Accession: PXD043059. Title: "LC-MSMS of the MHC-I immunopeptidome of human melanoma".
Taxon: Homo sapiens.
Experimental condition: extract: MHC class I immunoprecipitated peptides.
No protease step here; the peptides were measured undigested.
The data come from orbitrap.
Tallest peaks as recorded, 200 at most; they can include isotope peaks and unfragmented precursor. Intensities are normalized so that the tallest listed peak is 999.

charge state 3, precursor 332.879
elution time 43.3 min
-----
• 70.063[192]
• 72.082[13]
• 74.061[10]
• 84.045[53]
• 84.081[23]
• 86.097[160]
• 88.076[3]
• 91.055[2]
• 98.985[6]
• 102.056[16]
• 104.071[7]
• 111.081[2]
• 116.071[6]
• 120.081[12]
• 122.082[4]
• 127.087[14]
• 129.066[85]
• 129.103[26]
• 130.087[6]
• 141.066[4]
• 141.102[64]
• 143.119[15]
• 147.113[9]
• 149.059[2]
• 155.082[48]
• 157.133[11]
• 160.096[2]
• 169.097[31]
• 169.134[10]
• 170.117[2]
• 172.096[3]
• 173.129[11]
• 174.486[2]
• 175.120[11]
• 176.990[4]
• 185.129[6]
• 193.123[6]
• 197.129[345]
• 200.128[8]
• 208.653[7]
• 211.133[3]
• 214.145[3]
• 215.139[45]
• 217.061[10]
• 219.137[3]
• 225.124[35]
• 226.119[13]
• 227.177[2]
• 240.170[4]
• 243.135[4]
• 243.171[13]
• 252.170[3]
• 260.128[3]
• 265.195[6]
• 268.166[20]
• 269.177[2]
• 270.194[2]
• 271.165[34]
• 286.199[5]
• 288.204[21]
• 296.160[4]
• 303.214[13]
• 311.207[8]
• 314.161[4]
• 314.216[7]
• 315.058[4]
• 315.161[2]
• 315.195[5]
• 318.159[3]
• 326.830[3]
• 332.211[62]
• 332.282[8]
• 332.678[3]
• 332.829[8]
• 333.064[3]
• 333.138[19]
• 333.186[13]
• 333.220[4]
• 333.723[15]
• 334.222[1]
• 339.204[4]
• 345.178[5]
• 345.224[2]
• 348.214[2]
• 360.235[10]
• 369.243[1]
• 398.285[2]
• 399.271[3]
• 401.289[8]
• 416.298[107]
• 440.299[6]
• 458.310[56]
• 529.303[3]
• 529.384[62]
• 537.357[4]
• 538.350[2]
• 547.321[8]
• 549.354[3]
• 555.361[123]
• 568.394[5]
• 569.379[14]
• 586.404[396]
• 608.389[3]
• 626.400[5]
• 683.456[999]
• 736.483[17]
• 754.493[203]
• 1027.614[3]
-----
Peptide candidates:
1. EIAPGIIRK, probability 99%
Mods: none
Molecular formula: C45H81N13O12
Share of listed intensity explained: 65%
Backbone bonds with an ion: 7 of 8
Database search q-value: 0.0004
Taxon: Homo sapiens
Stretches of unproven order: E1-I2
Fragment matches: y_1^2 (74.061), immonium E-H2O (84.045), immonium K-NH3 (84.081), immonium L/I (86.097), a_1 (102.056), int. PG-CO (127.087), y_1-H2O (129.103), y_1-NH3 (130.087), int. AP-CO (141.102), y_1 (147.113), int. PG (155.082), int. IA-CO (157.133), int. AP (169.097), int. IA (185.129), y_3^2 (208.653), a_2 (215.139), b_2-H2O (225.124), int. APG (226.119), int. II (227.177), b_2 (243.135), y_7^3 (252.170), y_4^2 (265.195), int. PGI (268.166), int. IR (270.194), b_3-H2O (296.160), y_2 (303.214), int. IAPG (339.204), y_3-H2O (398.285), y_3-NH3 (399.271), y_3 (416.298), int. GIIR (440.299), y_4 (529.384), y_5-NH3 (569.379), y_5 (586.404), y_6 (683.456), y_7 (754.493)